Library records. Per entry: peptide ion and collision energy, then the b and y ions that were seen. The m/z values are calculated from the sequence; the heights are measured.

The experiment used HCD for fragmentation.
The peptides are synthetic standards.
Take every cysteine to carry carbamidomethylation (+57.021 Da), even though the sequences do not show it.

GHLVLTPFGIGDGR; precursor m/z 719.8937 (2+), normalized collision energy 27
175.119: 1 = y1; 195.088: 78 = b2; 232.140: 19 = y2
308.172: 100 = b3; 347.167: 1 = y3; 404.189: 6 = y4
407.240: 55 = b4; 409.711: 1 = y8(2+); 460.235: 1 = y9(2+)
517.273: 2 = y5; 520.324: 35 = b5; 574.294: 4 = y6
621.372: 33 = b6; 622.854: 1 = y12(2+); 691.383: 3 = y13(2+)
718.425: 1 = b7; 721.363: 3 = y7; 818.416: 80 = y8
865.493: 1 = b8; 919.463: 63 = y9; 922.515: 1 = b9
1032.547: 67 = y10; 1035.599: 2 = b10; 1131.616: 53 = y11
1207.647: 2 = b12; 1244.700: 36 = y12

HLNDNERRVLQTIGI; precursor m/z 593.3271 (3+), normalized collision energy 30
132.102: 19 = y1; 189.123: 39 = y2; 251.150: 32 = b2
302.207: 4 = y3; 480.220: 13 = b4; 528.338: 14 = y9(2+)
592.859: 18 = y10(2+); 624.334: 3 = b10(2+); 649.881: 35 = y11(2+)
688.363: 8 = b11(2+); 707.394: 4 = y12(2+); 723.306: 4 = b6
738.887: 39 = b12(2+); 764.416: 93 = y13(2+); 795.429: 40 = b13(2+)
820.958: 100 = y14(2+); 823.940: 38 = b14(2+)

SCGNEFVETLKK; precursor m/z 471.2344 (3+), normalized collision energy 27
147.113: 9 = y1; 245.173: 3 = y4(2+); 248.070: 23 = b2
275.208: 10 = y2; 305.091: 1 = b3; 309.695: 4 = y5(2+)
359.229: 6 = y6(2+); 388.292: 6 = y3; 419.134: 5 = b4
432.763: 6 = y7(2+); 489.340: 23 = y4; 497.284: 6 = y8(2+)
548.177: 33 = b5; 554.306: 6 = y9(2+); 582.817: 100 = y10(2+)
618.382: 54 = y5; 662.832: 24 = y11(2+); 695.245: 12 = b6
717.451: 34 = y6; 794.314: 2 = b7; 864.519: 14 = y7
993.562: 5 = y8; 1024.404: 1 = b9; 1107.604: 1 = y9

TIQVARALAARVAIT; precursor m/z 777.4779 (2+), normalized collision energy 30
120.066: 8 = y1; 215.139: 15 = b2; 233.150: 6 = y2
343.198: 21 = b3; 442.266: 4 = b4; 443.279: 4 = y9(2+)
576.354: 27 = b11(2+); 606.383: 5 = y12(2+); 625.888: 11 = b12(2+)
630.393: 7 = y6; 661.407: 28 = b13(2+); 669.404: 10 = b6
670.412: 10 = y13(2+); 701.430: 11 = y7; 717.949: 100 = b14(2+)
726.954: 83 = y14(2+); 814.515: 11 = y8; 853.525: 7 = b8
885.552: 20 = y9; 924.562: 7 = b9; 995.600: 6 = b10

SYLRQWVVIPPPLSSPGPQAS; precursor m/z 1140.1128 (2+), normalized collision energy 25
305.146: 1 = y3; 402.198: 5 = y4; 459.220: 1 = y5
520.288: 1 = b4; 556.273: 33 = y6; 643.305: 6 = y7
648.346: 1 = b5; 730.337: 1 = y8; 834.426: 1 = b6
911.007: 1 = b16(2+); 933.494: 3 = b7; 940.473: 3 = y10
1032.562: 10 = b8; 1037.526: 7 = y11; 1087.591: 1 = b20(2+)
1134.579: 100 = y12; 1145.647: 98 = b9; 1242.699: 3 = b10
1247.663: 3 = y13; 1339.752: 1 = b11; 1346.731: 1 = y14
1549.889: 2 = b13; 1636.921: 2 = b14; 1723.953: 7 = b15
1878.027: 1 = b17

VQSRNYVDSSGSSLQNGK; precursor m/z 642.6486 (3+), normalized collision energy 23
147.113: 1 = y1; 204.134: 10 = y2; 228.134: 26 = b2
315.166: 1 = b3; 318.177: 20 = y3; 323.680: 1 = y6(2+)
367.196: 6 = y7(2+); 374.690: 32 = b6(2+); 395.706: 6 = y8(2+)
424.225: 35 = b7(2+); 439.222: 14 = y9(2+); 446.236: 24 = y4
471.267: 1 = b4; 481.738: 62 = b8(2+); 482.738: 21 = y10(2+)
525.254: 40 = b9(2+); 540.252: 10 = y11(2+); 559.320: 27 = y5
568.770: 23 = b10(2+); 585.310: 4 = b5; 589.786: 3 = y12(2+)
597.281: 13 = b11(2+); 640.797: 17 = b12(2+); 646.352: 50 = y6
671.318: 1 = y13(2+); 684.313: 8 = b13(2+); 733.384: 45 = y7
740.855: 3 = b14(2+); 748.374: 32 = b6; 790.405: 100 = y8
804.884: 10 = b15(2+); 806.390: 1 = y15(2+); 847.442: 31 = b7
849.906: 50 = y16(2+); 861.906: 4 = b16(2+); 877.437: 41 = y9
890.416: 1 = b17(2+); 913.935: 8 = y17(2+); 962.469: 28 = b8
964.469: 30 = y10; 1049.501: 11 = b9; 1079.496: 59 = y11
1136.533: 6 = b10; 1178.565: 2 = y12; 1193.555: 3 = b11

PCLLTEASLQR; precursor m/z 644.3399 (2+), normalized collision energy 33
175.119: 12 = y1; 258.091: 100 = b2; 303.178: 3 = y2
371.175: 64 = b3; 416.262: 2 = y3; 484.259: 12 = b4
503.294: 11 = y4; 574.331: 28 = y5; 585.307: 2 = b5
595.814: 1 = y10(2+); 703.373: 33 = y6; 714.349: 1 = b6
785.386: 1 = b7; 804.421: 90 = y7; 917.505: 78 = y8
1030.589: 73 = y9; 1190.620: 30 = y10

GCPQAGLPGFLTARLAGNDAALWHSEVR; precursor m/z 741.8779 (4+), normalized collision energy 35
175.119: 16 = y1; 218.059: 33 = b2; 274.187: 37 = y2
314.164: 24 = y5(2+); 315.112: 1 = b3; 403.230: 4 = y3
407.204: 24 = y6(2+); 443.171: 4 = b4; 463.746: 13 = y7(2+)
490.262: 36 = y4; 499.264: 9 = y8(2+); 514.208: 8 = b5
534.783: 14 = y9(2+); 592.296: 2 = y10(2+); 627.321: 54 = y5
677.829: 2 = y12(2+); 684.313: 4 = b7; 709.708: 2 = y19(3+)
713.347: 2 = y13(2+); 728.715: 3 = y20(3+); 761.066: 100 = y21(3+)
798.761: 6 = y22(3+); 813.400: 41 = y6; 817.768: 4 = y23(3+)
841.447: 12 = y24(3+); 847.940: 2 = y15(2+); 883.458: 5 = y16(2+)
916.484: 4 = y26(3+); 926.484: 14 = y7; 933.982: 12 = y17(2+)
990.524: 12 = y18(2+); 997.521: 9 = y8; 1064.058: 5 = y19(2+)
1068.558: 7 = y9; 1092.569: 16 = y20(2+); 1141.095: 75 = y21(2+)
1183.585: 2 = y10; 1197.637: 2 = y22(2+); 1226.148: 7 = y23(2+)
1261.667: 11 = y24(2+); 1325.696: 1 = y25(2+); 1354.650: 2 = y12
1425.687: 1 = y13

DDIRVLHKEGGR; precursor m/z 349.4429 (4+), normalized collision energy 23
145.085: 1 = y3(2+); 175.119: 1 = y1; 228.458: 2 = y6(3+)
231.061: 6 = b2; 232.140: 1 = y2; 250.627: 2 = b4(2+)
266.152: 2 = y7(3+); 273.653: 10 = y5(2+); 289.162: 8 = y3
299.175: 1 = y8(3+); 300.161: 1 = b5(2+); 342.183: 37 = y6(2+)
351.209: 24 = y9(3+); 388.904: 100 = y10(3+); 398.725: 10 = y7(2+)
407.551: 1 = b11(3+); 418.204: 18 = y4; 425.233: 1 = b7(2+)
427.246: 66 = y11(3+); 448.259: 6 = y8(2+); 489.280: 1 = b8(2+)
500.246: 3 = b4; 526.310: 1 = y9(2+); 546.299: 8 = y5
599.315: 3 = b5; 683.358: 1 = y6; 712.399: 1 = b6

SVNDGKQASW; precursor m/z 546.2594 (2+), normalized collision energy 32
187.108: 82 = b2; 205.097: 80 = y1; 292.129: 54 = y2
301.151: 13 = b3; 363.166: 1 = y3; 396.188: 2 = y7(2+)
400.698: 1 = b8(2+); 416.178: 6 = b4; 453.209: 4 = y8(2+)
473.199: 8 = b5; 491.225: 11 = y4; 601.294: 5 = b6
619.320: 11 = y5; 676.341: 52 = y6; 729.353: 12 = b7
791.368: 35 = y7; 800.390: 16 = b8; 887.422: 28 = b9
905.411: 100 = y8

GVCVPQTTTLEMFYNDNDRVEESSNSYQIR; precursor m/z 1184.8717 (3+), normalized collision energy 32
157.097: 12 = b2; 175.119: 11 = y1; 317.128: 100 = b3
416.196: 10 = b4; 734.363: 11 = y12(2+); 848.898: 8 = y14(2+)
906.411: 3 = y15(2+); 954.464: 8 = y8; 963.433: 4 = y16(2+)
1044.964: 6 = y17(2+); 1083.506: 4 = y9; 1118.499: 10 = y18(2+)
1121.499: 3 = b19(2+); 1184.019: 7 = y19(2+); 1186.577: 6 = b11
1212.549: 5 = y10; 1248.540: 7 = y20(2+); 1305.082: 6 = y21(2+)
1311.618: 3 = y11; 1355.606: 10 = y22(2+); 1406.130: 7 = y23(2+)
1456.654: 12 = y24(2+); 1467.719: 6 = y12; 1569.209: 43 = y26(2+)